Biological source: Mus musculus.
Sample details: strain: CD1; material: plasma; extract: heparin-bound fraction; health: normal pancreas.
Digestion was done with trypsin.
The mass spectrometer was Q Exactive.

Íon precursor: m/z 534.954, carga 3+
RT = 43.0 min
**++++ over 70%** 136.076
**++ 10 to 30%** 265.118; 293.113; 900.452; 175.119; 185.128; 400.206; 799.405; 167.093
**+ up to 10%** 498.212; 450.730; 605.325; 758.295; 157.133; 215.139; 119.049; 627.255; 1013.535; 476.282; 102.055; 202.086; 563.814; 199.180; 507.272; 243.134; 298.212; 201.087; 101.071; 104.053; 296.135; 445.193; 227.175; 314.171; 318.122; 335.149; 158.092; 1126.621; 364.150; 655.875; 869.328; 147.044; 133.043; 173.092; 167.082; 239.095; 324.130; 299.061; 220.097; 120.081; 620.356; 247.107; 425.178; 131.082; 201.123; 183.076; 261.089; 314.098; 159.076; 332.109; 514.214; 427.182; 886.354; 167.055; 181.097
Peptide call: YEALLLTH(cam)ETSIR
Match confidence: fairly confident
Modifications: carbamidomethylation on H8
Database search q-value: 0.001
Source protein: Fibrinogen gamma chain (Fgg, Q8VCM7)
Position in protein: 121-133
Taxon: Mus musculus
Residues the ladder does not order: Y1-E2, T10-I12
Peak identities:
y1 175.119
y4 476.282
y5 605.325
y6 799.405
y6(2+) 400.206
y7 900.452
y7(2+) 450.730
y8 1013.535
y8(2+) 507.272
y9 1126.621
y9(2+) 563.814
y10(2+) 620.356
y11(2+) 655.875
b2 293.113
b3 364.150
y1-17 158.092
a2 265.118
internal AL-28 157.133
internal EA-28 173.092
internal EA-18 183.076
internal AL 185.128
internal LL-28 199.180
internal EA 201.087
internal SI 201.123
internal LT 215.139
internal LL 227.175
internal TH(cam) 296.135
internal ALL 298.212
internal EAL 314.171
internal H(cam)E 324.130
internal TH(cam)E 425.178
imm. E 102.055
imm. Y 136.076